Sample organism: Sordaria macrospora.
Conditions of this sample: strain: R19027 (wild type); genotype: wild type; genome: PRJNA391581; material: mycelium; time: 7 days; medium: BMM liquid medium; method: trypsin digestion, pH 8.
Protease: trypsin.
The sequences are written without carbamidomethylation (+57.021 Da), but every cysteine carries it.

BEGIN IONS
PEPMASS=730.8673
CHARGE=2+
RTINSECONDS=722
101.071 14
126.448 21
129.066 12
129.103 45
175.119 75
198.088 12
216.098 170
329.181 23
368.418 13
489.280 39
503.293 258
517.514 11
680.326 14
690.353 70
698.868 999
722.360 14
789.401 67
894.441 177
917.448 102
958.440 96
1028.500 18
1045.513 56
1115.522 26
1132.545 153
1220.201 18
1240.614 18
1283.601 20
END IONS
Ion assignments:
ion	m/z
y1 +R	175.119
y4 +GKE	489.280
y6 +NW	789.401
y7 +Q	917.448
y8 +Q	1045.513
y9 +S	1132.545
b2 +TN	216.098
b3 +L	329.181
y8-NH3	1028.500
y9-NH3	1115.522
b2-H2O	198.088
precursor-NH3²⁺	722.360
Q immonium	101.071
Rank 1: TNLSQQNWGKER
Reliability: 99%
Alternative assignments: none close
Monoisotopic mass: 1459.7168 Da; Precursor mass error: +2.2 ppm; Intensity explained: 30%; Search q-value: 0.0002; Source protein: GRIP domain-containing protein (SMACR_06246, A0A8S8ZCZ8); Protein positions: 161-172; Protein's organism: Sordaria macrospora; Neutral mass: 1459.720 Da